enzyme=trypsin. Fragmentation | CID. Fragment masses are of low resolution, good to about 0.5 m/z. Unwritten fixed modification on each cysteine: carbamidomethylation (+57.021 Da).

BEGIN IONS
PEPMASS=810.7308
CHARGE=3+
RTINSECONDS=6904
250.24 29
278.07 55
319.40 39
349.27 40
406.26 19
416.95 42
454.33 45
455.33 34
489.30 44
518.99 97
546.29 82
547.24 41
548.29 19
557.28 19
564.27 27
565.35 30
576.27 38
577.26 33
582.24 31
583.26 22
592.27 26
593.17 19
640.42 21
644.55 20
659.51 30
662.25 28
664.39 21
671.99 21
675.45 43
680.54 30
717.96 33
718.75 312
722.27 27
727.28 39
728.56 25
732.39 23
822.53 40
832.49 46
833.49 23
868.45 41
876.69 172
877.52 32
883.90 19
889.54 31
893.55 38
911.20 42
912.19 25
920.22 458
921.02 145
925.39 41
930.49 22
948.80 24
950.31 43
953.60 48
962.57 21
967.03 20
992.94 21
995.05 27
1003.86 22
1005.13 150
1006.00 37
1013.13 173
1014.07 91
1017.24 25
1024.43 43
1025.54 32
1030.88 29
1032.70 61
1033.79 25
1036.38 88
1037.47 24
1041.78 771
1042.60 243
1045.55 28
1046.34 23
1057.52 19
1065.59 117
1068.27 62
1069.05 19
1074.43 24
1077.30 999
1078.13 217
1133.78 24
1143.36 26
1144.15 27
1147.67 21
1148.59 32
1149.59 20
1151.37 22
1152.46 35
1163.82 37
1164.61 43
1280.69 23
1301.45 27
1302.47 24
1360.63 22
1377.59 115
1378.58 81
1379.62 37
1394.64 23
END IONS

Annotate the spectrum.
{"582.24": "y5", "832.49": "y7 +HL", "889.54": "y8 +G", "518.99": "y9++ +F", "1151.37": "y10 +D", "1280.69": "y11 +E", "1377.59": "y12 +P", "876.69": "y15++ +FVK", "920.22": "y16++ +S", "1013.13": "y17++ +W", "1041.78": "y18++ +G", "1077.30": "y19++ +A", "718.75": "y19+++", "278.07": "b2 +NY", "406.26": "b4 +AG", "592.27": "b5 +W", "925.39": "b8 +SFV", "1394.64": "b12", "662.25": "b6-NH3", "1036.38": "y9 or b9-NH3", "833.49": "y7 iso1", "1378.58": "y12 iso1"}

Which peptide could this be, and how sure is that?
NYAGWSFVKPEDFGHLQYGSK
Match confidence: 0.90

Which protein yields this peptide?
Zn-dependent protease (B9G79_14950, A0A1Z3NBC1, Bdellovibrio bacteriovorus), residues 264 to 284.

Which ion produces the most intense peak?
At m/z 1077.30: y19++, corresponding to the last 19 residues (AGWSFVKPEDFGHLQYGSK), charge 2+.

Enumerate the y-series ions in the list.
y5, y7, y8, y9, y10, y11, y12, y15, y16, y17, y18 and y19.